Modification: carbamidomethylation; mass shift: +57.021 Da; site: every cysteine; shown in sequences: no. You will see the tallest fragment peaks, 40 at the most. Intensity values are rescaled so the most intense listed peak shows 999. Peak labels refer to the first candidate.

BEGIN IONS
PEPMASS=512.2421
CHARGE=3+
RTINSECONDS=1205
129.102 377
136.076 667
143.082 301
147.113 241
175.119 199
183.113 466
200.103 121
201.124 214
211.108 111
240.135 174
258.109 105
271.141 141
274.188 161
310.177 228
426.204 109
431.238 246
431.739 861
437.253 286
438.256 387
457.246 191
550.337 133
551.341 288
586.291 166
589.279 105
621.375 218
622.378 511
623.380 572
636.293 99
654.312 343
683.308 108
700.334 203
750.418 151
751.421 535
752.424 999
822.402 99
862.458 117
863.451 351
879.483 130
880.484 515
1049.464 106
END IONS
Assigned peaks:
- y1-H2O, 129.102
- imm. Y, 136.076
- y1, 147.113
- a2, 201.124
- b2-H2O, 211.108
- y2, 310.177
- y3, 457.246
- y4, 586.291
- y9 2+, 589.279
- b6-H2O, 654.312
- y5-NH3, 683.308
- y5, 700.334
- y8, 1049.464
Putative peptide: EVEKGEYNEFYK
Chance of being right: 99%
PTMs: none
Elemental formula: C70H99N15O24
Mass error: +3.7 ppm
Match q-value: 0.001
Stretches of unproven order: E1-E3, G5-Y7
Probable co-eluting peptide: AAQEALYVR (2+), giving b2 143.082, y1 175.119, b3 271.141, y2 274.188, y3 437.253, y4 550.337, y5 621.375, y6 750.418

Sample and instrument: The material is from Arabidopsis thaliana. The proteins had been digested by trypsin. Data were collected with HCD fragmentation on Orbitrap Fusion Lumos.